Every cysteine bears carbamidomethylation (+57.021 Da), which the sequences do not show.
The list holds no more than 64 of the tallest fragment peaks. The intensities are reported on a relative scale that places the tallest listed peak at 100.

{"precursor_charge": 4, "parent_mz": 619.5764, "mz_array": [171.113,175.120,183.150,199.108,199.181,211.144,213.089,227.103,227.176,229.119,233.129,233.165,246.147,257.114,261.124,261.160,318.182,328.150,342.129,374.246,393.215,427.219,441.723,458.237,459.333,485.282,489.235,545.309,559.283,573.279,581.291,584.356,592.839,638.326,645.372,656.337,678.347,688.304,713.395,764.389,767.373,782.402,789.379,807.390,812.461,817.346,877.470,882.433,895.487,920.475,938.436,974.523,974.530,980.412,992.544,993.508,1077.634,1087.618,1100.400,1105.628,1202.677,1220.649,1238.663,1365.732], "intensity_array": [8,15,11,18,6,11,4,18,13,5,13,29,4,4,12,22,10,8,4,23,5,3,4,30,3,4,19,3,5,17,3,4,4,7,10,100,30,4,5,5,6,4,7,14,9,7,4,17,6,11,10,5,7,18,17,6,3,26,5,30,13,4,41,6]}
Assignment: PLITTIHESLPYIDPEPTPADR
ID confidence: strong
Molecular formula: C112H175N27O36
Monoisotopic mass: 2474.2693 Da
Cleavages seen: 10 of 21
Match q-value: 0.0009
Protein's organism: Sordaria macrospora
Order not shown by the fragments: P1-L2, I3-S9, I13-D14, P15-E16, P19-D21
Matched peaks: y1 175.120; y4 458.237; y5 559.283; y6 656.337; y8 882.433; y8 2+ 441.723; b2 211.144; b9 992.544; b10 1105.628; b11 1202.677; b12 1365.732; y6-H2O 638.326; y7-H2O 767.373; b9-H2O 974.530; b10-H2O 1087.618; b11-H2O 2+ 592.839; a2 183.150; a10 1077.634; int(EPT) 328.150; int(DPE) 342.129; int(ESLP) 427.219; int(PYID) 489.235

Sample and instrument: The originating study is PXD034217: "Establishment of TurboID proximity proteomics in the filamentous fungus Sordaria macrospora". Organism of origin: Sordaria macrospora. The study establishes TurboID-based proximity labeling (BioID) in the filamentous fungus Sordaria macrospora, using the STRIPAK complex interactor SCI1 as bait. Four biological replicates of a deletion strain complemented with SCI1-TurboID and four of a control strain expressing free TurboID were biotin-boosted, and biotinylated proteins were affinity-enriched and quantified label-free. Sample details: material: mycelium; medium: Sordaria Westergaard's medium with 50 nM biotin and 40 mg/L arginine; time: 4 days growth; treatment: biotin boost 10 µM, 30 min; extract: biotin affinity purification (Strep-Tactin). Digestion protease: trypsin. The data come from Q Exactive HF. Peaks come from MaxQuant's processed lists, in which most multiply charged fragments are given as 1+.